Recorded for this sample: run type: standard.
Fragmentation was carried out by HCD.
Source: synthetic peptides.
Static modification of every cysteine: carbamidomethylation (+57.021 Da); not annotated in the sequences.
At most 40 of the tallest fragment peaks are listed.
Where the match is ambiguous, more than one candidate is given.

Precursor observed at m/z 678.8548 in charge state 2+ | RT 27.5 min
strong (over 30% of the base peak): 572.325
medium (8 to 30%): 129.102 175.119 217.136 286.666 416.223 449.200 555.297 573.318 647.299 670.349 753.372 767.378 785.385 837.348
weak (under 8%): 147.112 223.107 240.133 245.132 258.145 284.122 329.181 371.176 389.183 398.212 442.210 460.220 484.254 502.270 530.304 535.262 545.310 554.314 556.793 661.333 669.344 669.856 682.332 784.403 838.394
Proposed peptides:
1) MLGSLAPDPGSRR (prob. 99%)
Chemical formula: C56H97N19O18S
Monoisotopic mass: 1355.6980 Da
Precursor mass error: -2.2 ppm
Matched intensity: 61%
Bond coverage: 6 of 12
Observed mass: 1355.695 Da
Labelled peaks: 175.12 = y1 | 217.14 = a2 | 240.13 = internal-LGS-H2O | 245.13 = b2 | 258.15 = internal-LGS | 284.12 = internal-APD | 329.18 = internal-GSLA | 371.18 = b4-H2O | 389.18 = b4 | 398.21 = internal-PGSR | 484.25 = b5-H2O | 502.27 = b5 | 554.31 = y5-H2O | 555.30 = b6-H2O | 556.79 = y11 2+ | 572.33 = y5 | 669.34 = y6-H2O | 669.86 = prec-H2O 2+ | 767.38 = b8-H2O | 784.40 = y7 | 785.39 = b8